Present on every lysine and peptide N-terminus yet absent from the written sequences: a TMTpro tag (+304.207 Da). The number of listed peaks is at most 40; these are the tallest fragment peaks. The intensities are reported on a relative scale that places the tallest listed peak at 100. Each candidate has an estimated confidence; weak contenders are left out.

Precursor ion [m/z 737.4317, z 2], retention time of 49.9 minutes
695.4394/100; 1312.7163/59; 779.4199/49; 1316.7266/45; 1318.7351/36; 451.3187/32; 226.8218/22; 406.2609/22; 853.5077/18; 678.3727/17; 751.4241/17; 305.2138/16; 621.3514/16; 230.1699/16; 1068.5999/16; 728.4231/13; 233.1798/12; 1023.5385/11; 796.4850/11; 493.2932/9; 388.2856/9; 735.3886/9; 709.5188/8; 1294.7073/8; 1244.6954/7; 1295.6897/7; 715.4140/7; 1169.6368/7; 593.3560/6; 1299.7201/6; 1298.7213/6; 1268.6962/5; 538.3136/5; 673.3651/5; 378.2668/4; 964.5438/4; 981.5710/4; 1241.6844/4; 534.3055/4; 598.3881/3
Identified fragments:
451.3187  y1 +K
598.3881  y2 +F
695.4394  y3 +P
796.4850  y4 +T
853.5077  y5 +G
981.5710  y6 +Q
1068.5999  y7 +S
406.2609  b1 +T
493.2932  b2 +S
621.3514  b3 +Q
678.3727  b4 +G
779.4199  b5 +T
1023.5385  b7 +PF
964.5438  y6-NH3
378.2668  a1
593.3560  a3
751.4241  a5
728.4231  precursor-H2O 2+
305.2138  tag ion
Leading candidate: TSQGTPFK 0.99
Modified residues: only the fixed ones; Matched intensity: 56%; Bonds covered: 7 of 7; Protein: Xanthine dehydrogenase, C-terminal subunit (xdhB, Q6MJY2); Protein's organism: Bdellovibrio bacteriovorus; Observed mass: 1472.849 Da

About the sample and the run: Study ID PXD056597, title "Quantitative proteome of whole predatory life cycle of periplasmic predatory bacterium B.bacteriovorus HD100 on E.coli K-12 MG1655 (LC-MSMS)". Sample from Bdellovibrio bacteriovorus HD100. Experimental condition: strain: HD100 and K-12 MG1655; material: cell pellet; genotype: wild type; medium: Ca/HEPES buffer. enzyme=trypsin. Note that the instrument was Orbitrap Fusion Lumos.